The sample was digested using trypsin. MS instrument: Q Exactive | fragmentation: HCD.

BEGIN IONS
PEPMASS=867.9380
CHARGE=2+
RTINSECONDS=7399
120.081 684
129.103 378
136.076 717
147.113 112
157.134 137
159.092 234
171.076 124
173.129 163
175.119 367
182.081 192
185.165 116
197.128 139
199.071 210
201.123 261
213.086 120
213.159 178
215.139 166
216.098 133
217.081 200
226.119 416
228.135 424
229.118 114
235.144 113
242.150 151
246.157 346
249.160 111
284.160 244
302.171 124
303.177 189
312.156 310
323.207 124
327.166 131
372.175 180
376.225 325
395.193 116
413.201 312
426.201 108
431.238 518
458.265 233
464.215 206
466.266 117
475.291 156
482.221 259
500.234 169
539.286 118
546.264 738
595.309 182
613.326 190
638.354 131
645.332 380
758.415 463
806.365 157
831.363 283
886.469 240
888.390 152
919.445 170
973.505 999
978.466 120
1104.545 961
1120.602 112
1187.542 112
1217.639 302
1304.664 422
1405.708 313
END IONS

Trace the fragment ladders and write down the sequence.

The precursor is at m/z 867.9380, its charge is 2+, and its neutral mass is 1733.861 Da.

From a start of water plus a proton (19.018), the y ions read from the C-terminal end:
y1 175.119: +156.101 = R
y2 303.177: +128.058 = Q
y3 431.238: +128.061 = Q
y4 546.264: +115.026 = D
y5 645.332: +99.068 = V
y6 758.415: +113.083 = L/I
y7 886.469: +128.054 = Q
y8 973.505: +87.036 = S
y9 1104.545: +131.040 = M
y10 1217.639: +113.094 = L/I
y12 1405.708: +188.069 = a gap (could be G + M, or S + T, in either order)
Taking the last y ion from MH+ leaves 329.16 = a stretch of undetermined residues

Reading, N- to C-terminus: <329.16><188.069>LMSQLVDQQR (unresolved stretches are given as masses). Read L as L or I.

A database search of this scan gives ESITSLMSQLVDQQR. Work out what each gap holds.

The gap of 329.16 is ESI, calculated 329.159.
The gap of 188.069 is TS, calculated 188.080.
Peptide mass: 1733.862 Da (calculated).

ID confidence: 99%
Fragment assignments:
ion	m/z
y1 +R	175.119
y2 +Q	303.177
y3 +Q	431.238
y4 +D	546.264
y5 +V	645.332
y6 +L	758.415
y7 +Q	886.469
y8 +S	973.505
y9 +M	1104.545
y10 +L	1217.639
y12 +TS	1405.708
b2 +ES	217.081
b2-H2O	199.071
b3-H2O	312.156
b4-H2O	413.201
b5-H2O	500.234
b6-H2O	613.326
a3	302.171
SI-CO internal	173.129
LV-CO internal	185.165
IT-H2O internal	197.128
SI internal	201.123
LV internal	213.159
IT internal	215.139
SQ internal	216.098
QL internal	242.150
Likely co-fragmented peptide: GAVLDLAWNPFDDHMIATGSEDAR/3 at m/z 867.74, with b3 228.135, y2 246.157, y8 806.365, y9 919.445, y11 1187.542